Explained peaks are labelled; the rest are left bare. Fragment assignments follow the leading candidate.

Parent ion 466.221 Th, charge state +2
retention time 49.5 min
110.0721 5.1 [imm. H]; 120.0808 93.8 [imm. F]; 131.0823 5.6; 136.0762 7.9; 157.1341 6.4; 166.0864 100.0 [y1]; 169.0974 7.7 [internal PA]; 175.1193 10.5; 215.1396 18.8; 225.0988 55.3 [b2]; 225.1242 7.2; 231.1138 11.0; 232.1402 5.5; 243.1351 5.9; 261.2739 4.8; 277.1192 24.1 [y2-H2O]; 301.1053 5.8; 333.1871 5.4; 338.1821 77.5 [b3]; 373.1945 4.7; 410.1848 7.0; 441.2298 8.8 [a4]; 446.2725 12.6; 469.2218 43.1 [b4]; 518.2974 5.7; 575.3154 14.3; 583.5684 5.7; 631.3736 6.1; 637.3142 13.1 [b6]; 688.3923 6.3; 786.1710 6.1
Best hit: SHIMPAEF
Confidence: 98%
Modifications: none | Theoretical neutral mass: 930.4269 Da | Matched intensity: 72% | Species: Homo sapiens | Order not fixed by the main ion series: S1-H2, P5-A6

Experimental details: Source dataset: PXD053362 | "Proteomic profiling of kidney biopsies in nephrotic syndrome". In terms of species, the sample is from Homo sapiens. Conditions of this sample: material: laser-microdissected kidney biopsy tissue (FFPE); clinical group: idiopathic nephrotic syndrome. The peptides result from digestion with trypsin. Mass spectrometer: Orbitrap Exploris 480. Fragmentation method: HCD.